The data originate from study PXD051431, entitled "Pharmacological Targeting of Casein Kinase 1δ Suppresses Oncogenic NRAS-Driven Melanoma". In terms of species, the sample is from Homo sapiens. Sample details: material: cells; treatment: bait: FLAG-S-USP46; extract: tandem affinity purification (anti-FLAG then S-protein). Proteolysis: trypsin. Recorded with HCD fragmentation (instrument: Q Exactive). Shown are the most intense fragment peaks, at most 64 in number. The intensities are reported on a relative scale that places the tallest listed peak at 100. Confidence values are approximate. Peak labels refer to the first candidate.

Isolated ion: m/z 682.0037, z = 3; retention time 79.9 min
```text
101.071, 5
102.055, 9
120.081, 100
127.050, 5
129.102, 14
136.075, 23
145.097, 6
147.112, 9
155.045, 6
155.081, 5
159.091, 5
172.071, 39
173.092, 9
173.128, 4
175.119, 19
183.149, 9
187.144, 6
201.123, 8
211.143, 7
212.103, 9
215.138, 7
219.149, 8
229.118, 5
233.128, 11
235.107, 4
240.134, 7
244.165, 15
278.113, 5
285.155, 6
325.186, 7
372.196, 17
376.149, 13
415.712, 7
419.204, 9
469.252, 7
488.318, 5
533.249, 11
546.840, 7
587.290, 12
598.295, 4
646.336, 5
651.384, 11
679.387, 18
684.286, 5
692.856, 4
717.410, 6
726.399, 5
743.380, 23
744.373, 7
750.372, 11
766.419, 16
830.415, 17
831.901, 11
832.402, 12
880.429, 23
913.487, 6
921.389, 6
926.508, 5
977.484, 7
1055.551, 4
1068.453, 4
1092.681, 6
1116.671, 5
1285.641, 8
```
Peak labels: 175.12 y1 +R | 469.25 y3 +FF | 598.30 y4 +E | 726.40 y5 +K | 926.51 y7 +SI | 1055.55 y8 +E | 1285.64 y10 +TE | 692.86 y11^2 +V | 750.37 y12^2 +D | 831.90 y13^2 +Y | 880.43 y14^2 +P | 587.29 y14^3 | 172.07 b2 +GN | 285.16 b3 +L | 155.05 b2-17 | 325.19 internal-NLP | 376.15 internal-PYD | 102.06 imm(E) | 120.08 imm(F) | 136.08 imm(Y) | 832.40 y13^2 13C
Candidate: GNLPYDVTEESIKEFFR, probability 99%
Modified residues: none; Calculated mass: 2042.9949 Da; Share of listed intensity explained: 47%; Source protein: Eukaryotic translation initiation factor 4B (EIF4B, P23588); Residues: 101-117; Organism: Homo sapiens; Precursor neutral mass: 2042.989 Da; Cleavage: one end was not made by the enzyme